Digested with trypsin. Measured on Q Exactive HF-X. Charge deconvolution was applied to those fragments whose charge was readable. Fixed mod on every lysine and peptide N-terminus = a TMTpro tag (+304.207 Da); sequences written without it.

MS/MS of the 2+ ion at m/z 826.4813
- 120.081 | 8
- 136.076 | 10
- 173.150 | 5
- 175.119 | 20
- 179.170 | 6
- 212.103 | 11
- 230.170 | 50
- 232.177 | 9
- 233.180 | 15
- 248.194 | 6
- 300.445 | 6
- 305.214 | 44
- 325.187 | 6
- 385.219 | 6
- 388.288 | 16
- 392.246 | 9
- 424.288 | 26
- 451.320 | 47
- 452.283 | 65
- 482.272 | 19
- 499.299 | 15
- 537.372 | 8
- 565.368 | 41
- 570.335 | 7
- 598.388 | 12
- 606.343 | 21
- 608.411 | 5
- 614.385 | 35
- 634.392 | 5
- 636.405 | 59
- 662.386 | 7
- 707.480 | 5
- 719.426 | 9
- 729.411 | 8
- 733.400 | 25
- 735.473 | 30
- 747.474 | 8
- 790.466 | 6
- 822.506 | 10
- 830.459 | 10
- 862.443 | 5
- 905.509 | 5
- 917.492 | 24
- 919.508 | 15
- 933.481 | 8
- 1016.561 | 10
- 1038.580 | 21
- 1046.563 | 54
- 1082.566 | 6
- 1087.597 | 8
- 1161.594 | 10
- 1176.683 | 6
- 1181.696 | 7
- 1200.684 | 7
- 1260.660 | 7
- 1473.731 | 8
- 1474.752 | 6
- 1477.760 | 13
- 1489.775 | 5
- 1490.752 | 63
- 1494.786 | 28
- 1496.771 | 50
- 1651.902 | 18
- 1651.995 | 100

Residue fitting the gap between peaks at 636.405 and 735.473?
The separation is 99.068, consistent with valine (V) at residue mass 99.068.

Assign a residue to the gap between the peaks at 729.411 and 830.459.
Here the gap is 101.048, a match for threonine (T) with its residue mass of 101.048.

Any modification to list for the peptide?
No, none to report.

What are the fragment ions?
y1 (451.320); y2 (614.385); y3 (729.411); y4 (830.459); y5 (917.492); y6 (1016.561); y7 (1087.597); y8 (1200.684); b1 (452.283); b2 (565.368); b3 (636.405); b4 (735.473); b5 (822.506); b7 (1038.580); a1 (424.288); a2 (537.372); a3 (608.411); a4 (707.480); imm(F) (120.081); imm(Y) (136.076); whole tag (305.214)

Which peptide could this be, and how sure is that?
  FLAVSTDYK: 99%